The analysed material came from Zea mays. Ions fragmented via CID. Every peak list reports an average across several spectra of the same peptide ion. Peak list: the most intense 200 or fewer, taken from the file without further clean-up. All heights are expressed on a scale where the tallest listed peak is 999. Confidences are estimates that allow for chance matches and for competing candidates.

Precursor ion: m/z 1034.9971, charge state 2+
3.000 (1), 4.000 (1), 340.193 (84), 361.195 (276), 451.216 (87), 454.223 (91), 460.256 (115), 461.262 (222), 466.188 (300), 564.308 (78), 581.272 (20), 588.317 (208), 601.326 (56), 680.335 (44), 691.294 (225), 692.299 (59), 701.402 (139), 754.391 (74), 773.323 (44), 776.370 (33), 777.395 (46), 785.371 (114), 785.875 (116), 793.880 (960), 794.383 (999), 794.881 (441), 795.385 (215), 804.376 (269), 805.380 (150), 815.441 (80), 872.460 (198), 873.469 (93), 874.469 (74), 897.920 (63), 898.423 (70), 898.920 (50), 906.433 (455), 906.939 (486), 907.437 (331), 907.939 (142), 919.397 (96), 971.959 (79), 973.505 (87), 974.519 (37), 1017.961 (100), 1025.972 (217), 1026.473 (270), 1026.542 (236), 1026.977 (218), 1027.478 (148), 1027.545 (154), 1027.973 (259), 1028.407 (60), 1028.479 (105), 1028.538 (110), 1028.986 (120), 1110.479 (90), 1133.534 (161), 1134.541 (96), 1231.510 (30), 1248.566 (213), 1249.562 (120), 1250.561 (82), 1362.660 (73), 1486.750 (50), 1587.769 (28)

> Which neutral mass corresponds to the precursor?
2067.980 Da. Working: subtract the proton mass 1.00728 from the m/z, then multiply by 2.

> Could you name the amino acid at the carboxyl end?
Arginine, symbol R.

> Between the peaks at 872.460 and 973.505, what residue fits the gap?
A gap of 101.045 fits threonine (T), residue mass 101.048.

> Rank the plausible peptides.
QEPQPQIDC[+57.0215]TGNLQVWR, probability 99%

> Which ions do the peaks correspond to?
- 361.195: y2
- 460.256: y3
- 588.317: y4
- 701.402: y5
- 815.441: y6
- 872.460: y7
- 973.505: y8
- 1133.534: y9
- 1248.566: y10
- 793.880: y13^2
- 906.433: y15^2
- 785.371: y13-17^2
- 897.920: y15-17^2
- 466.188: b4-17
- 691.294: b6-17
- 804.376: b7-17
- 919.397: b8-17
- 1025.972: p-18^2
- 451.216: internal PQPQ
- 454.223: internal PQID
- 564.308: internal PQPQI
- 692.299: b6-17 M+1
- 785.875: y13-17^2 M+1
- 794.383: y13^2 M+1
- 794.881: y13^2 M+2
- 795.385: y13^2 M+3
- 805.380: b7-17 M+1
- 873.469: y7 M+1
- 874.469: y7 M+2
- 898.423: y15-17^2 M+1
- 898.920: y15-17^2 M+2
- 906.939: y15^2 M+1
- 907.437: y15^2 M+2
- 907.939: y15^2 M+3
- 974.519: y8 M+1
- 1026.473: p-18^2 M+1
- 1026.977: p-18^2 M+2
- 1027.478: p-18^2 M+3
- 1134.541: y9 M+1
- 1249.562: y10 M+1
- 1250.561: y10 M+2